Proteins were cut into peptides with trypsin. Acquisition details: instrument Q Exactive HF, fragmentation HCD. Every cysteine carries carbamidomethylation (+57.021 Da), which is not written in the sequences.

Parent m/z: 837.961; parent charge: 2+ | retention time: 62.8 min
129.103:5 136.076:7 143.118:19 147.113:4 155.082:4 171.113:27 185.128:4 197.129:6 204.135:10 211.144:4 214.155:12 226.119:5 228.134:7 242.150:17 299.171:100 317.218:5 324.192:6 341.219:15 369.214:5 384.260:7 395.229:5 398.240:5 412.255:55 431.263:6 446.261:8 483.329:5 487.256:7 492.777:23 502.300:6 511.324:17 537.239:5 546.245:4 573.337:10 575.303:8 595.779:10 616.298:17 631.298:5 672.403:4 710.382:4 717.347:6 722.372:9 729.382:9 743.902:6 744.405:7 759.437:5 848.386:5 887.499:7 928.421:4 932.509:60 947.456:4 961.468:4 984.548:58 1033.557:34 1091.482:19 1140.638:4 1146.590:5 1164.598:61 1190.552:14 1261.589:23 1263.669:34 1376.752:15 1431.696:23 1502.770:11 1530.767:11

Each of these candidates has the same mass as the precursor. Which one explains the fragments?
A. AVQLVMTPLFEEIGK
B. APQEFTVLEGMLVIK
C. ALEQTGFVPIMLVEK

Selected: A, AVQLVMTPLFEEIGK. Matched b and y ions stand at 15 for A, 2 for B and 2 for C.

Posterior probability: 99%
Marked peaks: y_1-H2O (129.103); a_2 (143.118); y_1 (147.113); b_2 (171.113); y_2 (204.135); internal-PL (211.144); internal-QL-CO (214.155); internal-VQ (228.134); internal-QL (242.150); b_3 (299.171); y_3 (317.218); internal-VQL (341.219); a_4 (384.260); b_4-NH3 (395.229); b_4 (412.255); y_4 (446.261); a_5 (483.329); internal-PLFE (487.256); b_5 (511.324); y_5 (575.303); internal-PLFEE (616.298); y_6 (722.372); internal-PLFEEI (729.382); y_13-H2O^2 (743.902); y_13-H2O^2 M+1 (744.405); y_8 (932.509); y_9 (1033.557); y_10-H2O (1146.590); y_10 (1164.598); y_11 (1263.669); y_12 (1376.752)